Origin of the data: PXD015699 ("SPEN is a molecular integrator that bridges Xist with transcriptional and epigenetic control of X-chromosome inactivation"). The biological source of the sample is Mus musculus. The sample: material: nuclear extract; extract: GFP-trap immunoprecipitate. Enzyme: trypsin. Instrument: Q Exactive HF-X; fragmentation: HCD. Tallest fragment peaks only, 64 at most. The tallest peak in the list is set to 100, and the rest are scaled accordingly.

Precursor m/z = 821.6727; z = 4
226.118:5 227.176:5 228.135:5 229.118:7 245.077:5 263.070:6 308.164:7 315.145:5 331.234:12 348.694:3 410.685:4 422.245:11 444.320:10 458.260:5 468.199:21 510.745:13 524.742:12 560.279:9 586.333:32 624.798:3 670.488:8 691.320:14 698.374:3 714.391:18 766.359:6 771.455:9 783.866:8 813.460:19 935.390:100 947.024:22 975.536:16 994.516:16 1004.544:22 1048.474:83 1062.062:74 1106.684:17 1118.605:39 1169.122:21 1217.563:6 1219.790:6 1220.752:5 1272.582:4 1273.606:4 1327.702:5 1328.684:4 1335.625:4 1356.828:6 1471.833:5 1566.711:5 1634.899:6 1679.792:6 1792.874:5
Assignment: SSRQTMEDLISSWQYDHLTATYLLLLAK
Confidence: secure
Modifications: none
Monoisotopic mass: 3282.6595 Da
Error: +0.7 ppm
Share of listed intensity explained: 59%
Bonds covered: 13 of 27
Protein match: Maternal embryonic leucine zipper kinase (Melk, Q61846)
Taxon: Mus musculus
Observed mass: 3282.662 Da
Residues whose order the peaks leave open: S1-T5, W13-D16, H17-L18, T19-Y22, L26-K28
Ion assignments:
- y3+, 331.23
- y4+, 444.32
- y6+, 670.49
- y10+, 1106.68
- y12+, 1356.83
- y18++, 1062.06
- y19++, 1118.61
- b5+, 560.28
- b6+, 691.32
- b7++, 410.69
- b8+, 935.39
- b8++, 468.20
- b9+, 1048.47
- b9++, 524.74
- b11++, 624.80
- b12+, 1335.63
- b21-NH3++, 1217.56
- internal LI, 227.18
- internal DL, 229.12
- internal ED, 245.08
- internal WQ, 315.15